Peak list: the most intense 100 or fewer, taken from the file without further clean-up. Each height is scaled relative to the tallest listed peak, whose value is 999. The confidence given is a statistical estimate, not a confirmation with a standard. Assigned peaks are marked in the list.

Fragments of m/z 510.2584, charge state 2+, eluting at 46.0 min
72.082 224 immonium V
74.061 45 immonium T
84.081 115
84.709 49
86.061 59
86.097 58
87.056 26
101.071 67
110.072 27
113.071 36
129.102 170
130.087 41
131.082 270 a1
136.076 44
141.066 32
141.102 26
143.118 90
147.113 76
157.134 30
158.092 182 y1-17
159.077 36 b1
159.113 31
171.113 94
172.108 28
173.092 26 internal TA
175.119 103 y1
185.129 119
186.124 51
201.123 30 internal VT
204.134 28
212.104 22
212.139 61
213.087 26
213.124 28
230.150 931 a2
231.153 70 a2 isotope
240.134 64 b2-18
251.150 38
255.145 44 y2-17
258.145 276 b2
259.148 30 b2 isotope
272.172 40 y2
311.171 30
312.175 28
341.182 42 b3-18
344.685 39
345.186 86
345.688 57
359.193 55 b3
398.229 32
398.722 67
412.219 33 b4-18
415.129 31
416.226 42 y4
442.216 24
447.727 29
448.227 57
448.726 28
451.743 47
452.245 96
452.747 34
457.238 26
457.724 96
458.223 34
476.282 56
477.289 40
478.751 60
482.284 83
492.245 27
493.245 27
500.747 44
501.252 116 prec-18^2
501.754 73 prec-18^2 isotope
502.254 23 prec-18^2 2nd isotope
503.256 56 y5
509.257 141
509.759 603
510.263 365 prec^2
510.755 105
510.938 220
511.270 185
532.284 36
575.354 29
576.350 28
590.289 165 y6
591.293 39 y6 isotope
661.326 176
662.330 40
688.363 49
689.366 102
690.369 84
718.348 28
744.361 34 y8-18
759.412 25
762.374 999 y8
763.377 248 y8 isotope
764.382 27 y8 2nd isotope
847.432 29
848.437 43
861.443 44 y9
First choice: (cam)-TVTASSGSPR 80%
Measured neutral mass: 1018.502 Da

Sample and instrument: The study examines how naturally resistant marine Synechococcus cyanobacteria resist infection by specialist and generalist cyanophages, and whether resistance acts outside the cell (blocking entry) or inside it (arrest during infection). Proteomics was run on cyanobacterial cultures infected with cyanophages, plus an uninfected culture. Sample conditions: organism: Synechococcus; treatment: cyanophage infection. The peptides result from digestion with trypsin. MS2 spectra: HCD, acquired on Q Exactive.